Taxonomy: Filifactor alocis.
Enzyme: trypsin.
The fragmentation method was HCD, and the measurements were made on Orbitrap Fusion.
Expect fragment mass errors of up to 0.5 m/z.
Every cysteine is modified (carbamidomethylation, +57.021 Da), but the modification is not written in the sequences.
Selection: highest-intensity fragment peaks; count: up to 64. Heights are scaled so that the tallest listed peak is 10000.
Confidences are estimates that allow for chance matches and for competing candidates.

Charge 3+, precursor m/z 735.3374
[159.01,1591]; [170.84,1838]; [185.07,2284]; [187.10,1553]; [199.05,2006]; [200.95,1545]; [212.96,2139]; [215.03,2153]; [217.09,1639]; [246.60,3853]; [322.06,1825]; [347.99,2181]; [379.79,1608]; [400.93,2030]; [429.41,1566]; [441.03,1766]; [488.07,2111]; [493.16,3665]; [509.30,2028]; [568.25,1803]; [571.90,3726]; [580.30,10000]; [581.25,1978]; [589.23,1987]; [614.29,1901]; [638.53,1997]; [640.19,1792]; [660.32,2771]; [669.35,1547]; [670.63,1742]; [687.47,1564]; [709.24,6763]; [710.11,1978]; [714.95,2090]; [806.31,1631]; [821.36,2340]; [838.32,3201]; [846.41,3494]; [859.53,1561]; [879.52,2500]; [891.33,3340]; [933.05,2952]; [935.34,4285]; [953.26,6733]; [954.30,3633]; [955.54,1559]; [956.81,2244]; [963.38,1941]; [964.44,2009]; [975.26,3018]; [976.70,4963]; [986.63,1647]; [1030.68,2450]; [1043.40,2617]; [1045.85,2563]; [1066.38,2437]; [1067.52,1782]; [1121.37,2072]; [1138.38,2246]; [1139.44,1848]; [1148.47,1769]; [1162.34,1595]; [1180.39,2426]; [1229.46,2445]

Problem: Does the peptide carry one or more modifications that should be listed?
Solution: No reportable modification.

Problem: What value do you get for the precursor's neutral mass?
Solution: In daltons, 2202.990, from (m/z − 1.00728) × 3.

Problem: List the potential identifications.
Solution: APLSYQWEYLDEESGNFR (prob. 99%)

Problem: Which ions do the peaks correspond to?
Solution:
159.01	Imm-W
322.06	y2
493.16	y4
580.30	y5
581.25	y5 isotope
660.32	b6
709.24	y6
710.11	y6 isotope
838.32	y7
846.41	b7
933.05	b16-H2O++
935.34	y8-H2O
953.26	y8
954.30	y8 isotope
975.26	b8
1066.38	y9
1067.52	y9 isotope
1138.38	b9
1139.44	b9 isotope
1229.46	y10

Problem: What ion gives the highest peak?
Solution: That's y5 at m/z 580.30, in other words the last 5 residues (SGNFR), charge 1+.

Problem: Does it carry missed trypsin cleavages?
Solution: No, none.

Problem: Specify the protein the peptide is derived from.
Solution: SLH domain-containing protein (HMPREF0389_00223, D6GRL7), residues 245 to 262.